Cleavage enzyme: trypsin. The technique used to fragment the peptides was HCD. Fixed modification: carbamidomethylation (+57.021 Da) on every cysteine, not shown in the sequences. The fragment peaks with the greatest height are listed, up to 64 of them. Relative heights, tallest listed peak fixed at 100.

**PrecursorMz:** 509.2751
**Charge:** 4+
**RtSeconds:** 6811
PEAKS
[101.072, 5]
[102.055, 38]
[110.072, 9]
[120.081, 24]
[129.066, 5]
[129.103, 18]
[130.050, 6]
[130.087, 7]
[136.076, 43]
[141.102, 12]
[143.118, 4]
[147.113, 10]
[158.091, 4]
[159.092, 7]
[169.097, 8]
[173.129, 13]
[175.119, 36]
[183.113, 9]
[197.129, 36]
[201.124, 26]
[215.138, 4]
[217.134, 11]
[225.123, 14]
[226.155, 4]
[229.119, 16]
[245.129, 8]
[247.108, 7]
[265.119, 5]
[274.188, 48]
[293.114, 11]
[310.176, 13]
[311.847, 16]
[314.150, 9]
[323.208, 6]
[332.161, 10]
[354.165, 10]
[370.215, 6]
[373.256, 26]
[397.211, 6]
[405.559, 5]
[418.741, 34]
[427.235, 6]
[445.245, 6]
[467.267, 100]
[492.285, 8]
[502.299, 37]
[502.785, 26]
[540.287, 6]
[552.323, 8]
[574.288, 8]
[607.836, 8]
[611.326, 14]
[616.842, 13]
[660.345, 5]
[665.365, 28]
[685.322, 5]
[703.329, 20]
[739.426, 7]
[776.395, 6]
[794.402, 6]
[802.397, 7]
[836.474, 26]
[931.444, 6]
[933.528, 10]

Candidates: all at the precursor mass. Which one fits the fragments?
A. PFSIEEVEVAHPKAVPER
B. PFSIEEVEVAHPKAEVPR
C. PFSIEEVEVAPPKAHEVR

Answer: C

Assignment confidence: 99%
Fragment annotation: 102.055 -> imm. E, 110.072 -> imm. H, 120.081 -> imm. F, 141.102 -> internal AP-CO, 158.091 -> y1-NH3, 169.097 -> internal AP, 173.129 -> internal SI-CO, 175.119 -> y1, 183.113 -> internal SI-H2O, 201.124 -> internal SI, 217.134 -> a2, 226.155 -> internal PK, 229.119 -> internal EV, 245.129 -> b2, 274.188 -> y2, 311.847 -> y8+++, 314.150 -> b3-H2O, 323.208 -> internal PPK, 332.161 -> b3, 370.215 -> y6++, 397.211 -> internal EVAP, 418.741 -> y7++, 427.235 -> b4-H2O, 445.245 -> b4, 467.267 -> y8++, 502.785 -> y9++, 540.287 -> y4, 552.323 -> y10++, 574.288 -> b5, 607.836 -> y11-H2O++, 611.326 -> y5, 616.842 -> y11++, 660.345 -> internal PPKAHE, 685.322 -> b6-H2O, 703.329 -> b6, 739.426 -> y6, 802.397 -> b7, 836.474 -> y7, 931.444 -> b8, 933.528 -> y8